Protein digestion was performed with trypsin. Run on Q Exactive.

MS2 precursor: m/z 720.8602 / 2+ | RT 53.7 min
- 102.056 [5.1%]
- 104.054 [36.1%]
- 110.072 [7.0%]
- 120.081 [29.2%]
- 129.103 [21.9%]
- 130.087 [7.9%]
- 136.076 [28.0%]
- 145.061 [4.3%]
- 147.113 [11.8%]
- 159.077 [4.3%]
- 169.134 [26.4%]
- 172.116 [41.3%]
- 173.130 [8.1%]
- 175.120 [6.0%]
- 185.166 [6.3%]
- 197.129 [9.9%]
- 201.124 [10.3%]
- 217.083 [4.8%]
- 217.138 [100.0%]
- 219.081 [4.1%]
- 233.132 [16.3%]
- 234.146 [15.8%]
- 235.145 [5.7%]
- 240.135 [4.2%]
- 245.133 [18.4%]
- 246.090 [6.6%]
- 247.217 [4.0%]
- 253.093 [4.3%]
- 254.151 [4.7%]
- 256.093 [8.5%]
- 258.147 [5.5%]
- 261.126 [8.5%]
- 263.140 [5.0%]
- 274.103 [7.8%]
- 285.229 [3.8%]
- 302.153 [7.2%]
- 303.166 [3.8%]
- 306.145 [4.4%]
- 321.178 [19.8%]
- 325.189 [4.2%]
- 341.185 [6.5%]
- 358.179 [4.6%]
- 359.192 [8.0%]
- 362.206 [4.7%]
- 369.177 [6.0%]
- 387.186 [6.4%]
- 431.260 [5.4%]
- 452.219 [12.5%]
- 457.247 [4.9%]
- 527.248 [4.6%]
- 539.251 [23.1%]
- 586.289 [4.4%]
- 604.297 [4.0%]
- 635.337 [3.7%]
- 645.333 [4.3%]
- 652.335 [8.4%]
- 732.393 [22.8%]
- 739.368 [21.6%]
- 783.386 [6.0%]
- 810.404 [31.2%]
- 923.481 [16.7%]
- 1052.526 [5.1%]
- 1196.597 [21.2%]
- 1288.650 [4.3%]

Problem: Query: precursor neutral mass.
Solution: 1439.706 Da, the result of (m/z minus 1.00728) times 2.

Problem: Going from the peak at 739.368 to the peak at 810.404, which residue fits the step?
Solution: Observed 71.036, residue mass 71.037, matched to alanine (A).

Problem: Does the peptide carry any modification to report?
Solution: Modifications to report: none.

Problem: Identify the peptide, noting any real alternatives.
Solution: MLGSEIASLSMSSK, 0.99

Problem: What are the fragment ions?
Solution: 102.056: immonium E | 104.054: immonium M | 129.103: y1-H2O | 130.087: y1-NH3 | 145.061: internal-GS | 147.113: y1 | 159.077: internal-AS | 173.130: internal-SL-CO | 201.124: internal-SL | 217.083: internal-SE | 217.138: a2 | 219.081: internal-SM | 234.146: y2 | 240.135: internal-LGS-H2O | 245.133: b2 | 256.093: internal-GSE-H2O | 258.147: internal-LGS | 274.103: internal-GSE | 302.153: b3 | 303.166: y3-H2O | 321.178: y3 | 359.192: internal-ASLS | 387.186: internal-LGSE | 452.219: y4 | 539.251: y5 | 652.335: y6 | 739.368: y7 | 810.404: y8 | 923.481: y9 | 1052.526: y10 | 1196.597: y12

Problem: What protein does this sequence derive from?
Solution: Methyl-accepting transducer domain-containing protein (HMPREF9195_00031, A0AA87NP90, Treponema medium), residues 479 to 492.